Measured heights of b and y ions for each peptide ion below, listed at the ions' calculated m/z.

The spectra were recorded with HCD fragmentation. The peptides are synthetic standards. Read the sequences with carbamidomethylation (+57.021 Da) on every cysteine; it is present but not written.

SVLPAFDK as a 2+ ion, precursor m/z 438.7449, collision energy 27
147.113:18 [y1]
187.108:613 [b2]
262.140:36 [y2]
289.153:187 [y5++]
300.192:80 [b3]
345.695:172 [y6++]
409.208:100 [y3]
480.245:75 [y4]
577.298:999 [y5]
615.350:2 [b6]
690.382:642 [y6]
789.451:6 [y7]

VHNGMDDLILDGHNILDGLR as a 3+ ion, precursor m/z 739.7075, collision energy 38
175.119:253 [y1]
237.135:949 [b2]
288.203:26 [y2]
345.224:999 [y3]
351.178:144 [b3]
385.150:26 [b7++]
408.199:25 [b4]
460.251:133 [y4]
469.264:82 [y8++]
497.775:71 [y9++]
539.240:26 [b5]
555.289:53 [y10++]
573.336:259 [y5]
611.831:85 [y11++]
668.373:62 [y12++]
686.420:192 [y6]
769.293:117 [b7]
782.428:32 [y14++]
800.462:370 [y7]
882.377:157 [b8]
933.973:39 [y17++]
937.521:96 [y8]
990.994:28 [y18++]
994.543:376 [y9]
1109.570:311 [y10]
1222.654:344 [y11]
1335.738:104 [y12]
1448.822:27 [y13]

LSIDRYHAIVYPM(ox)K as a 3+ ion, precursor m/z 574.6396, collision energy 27
147.113:300 [y1]
201.123:455 [b2]
391.201:486 [y3]
429.234:584 [b4]
443.233:806 [b7++]
478.751:999 [b8++]
535.293:517 [b9++]
554.264:323 [y4]
569.292:430 [y9++]
584.827:367 [b10++]
585.336:230 [b5]
647.342:159 [y10++]
653.333:434 [y5]
666.359:393 [b11++]
704.856:223 [y11++]
748.399:163 [b6]
761.398:398 [y12++]
766.417:279 [y6]
804.914:548 [y13++]
837.454:220 [y7]
885.458:164 [b7]

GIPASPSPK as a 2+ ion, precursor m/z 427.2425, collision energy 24
147.113:2 [y1]
171.113:33 [b2]
244.166:8 [y2]
268.166:1 [b3]
331.198:1 [y3]
342.190:999 [y7++]
398.732:1 [y8++]
428.250:14 [y4]
515.282:53 [y5]
586.320:47 [y6]
683.372:215 [y7]

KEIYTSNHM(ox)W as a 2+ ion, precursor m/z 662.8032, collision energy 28
205.097:48 [y1]
258.145:232 [b2]
352.133:455 [y2]
371.229:439 [b3]
487.241:641 [b8++]
489.191:200 [y3]
534.292:229 [b4]
560.758:999 [b9++]
603.234:141 [y4]
635.340:123 [b5]
690.266:284 [y5]
722.372:44 [b6]
791.314:515 [y6]
836.415:161 [b7]
954.377:656 [y7]
973.474:467 [b8]
1067.462:714 [y8]
1120.509:23 [b9]
1196.504:408 [y9]

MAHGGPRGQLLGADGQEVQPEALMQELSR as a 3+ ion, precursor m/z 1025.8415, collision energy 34
175.119:158 [y1]
262.151:44 [y2]
340.144:145 [b3]
375.235:78 [y3]
446.714:45 [b9++]
503.256:107 [b10++]
559.798:46 [b11++]
587.300:88 [y10++]
588.309:44 [b12++]
623.827:108 [b13++]
632.336:116 [y5]
681.341:167 [b14++]
709.852:117 [b15++]
763.377:172 [y6]
773.881:215 [b16++]
829.414:64 [y14++]
838.402:341 [b17++]
876.461:130 [y7]
887.936:83 [b18++]
892.421:70 [b9]
947.498:283 [y8]
951.966:95 [b19++]
1000.492:60 [b20++]
1005.505:90 [b10]
1076.541:92 [y9]
1118.589:170 [b11]
1173.593:999 [y10]
1175.610:175 [b12]
1246.647:272 [b13]
1301.652:252 [y11]
1311.669:65 [y24++]
1361.674:108 [b14]
1368.690:88 [y26++]
1400.720:93 [y12]

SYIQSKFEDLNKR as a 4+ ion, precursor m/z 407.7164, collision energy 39
175.119:999 [y1]
209.132:11 [y3++]
251.103:106 [b2]
265.674:53 [y4++]
303.214:570 [y2]
323.188:36 [y5++]
417.257:288 [y3]
461.243:53 [y7++]
492.245:17 [b4]
525.291:85 [y8++]
530.341:376 [y4]
568.807:61 [y9++]
645.368:289 [y5]
774.410:301 [y6]
921.479:401 [y7]
1049.574:63 [y8]
1136.606:35 [y9]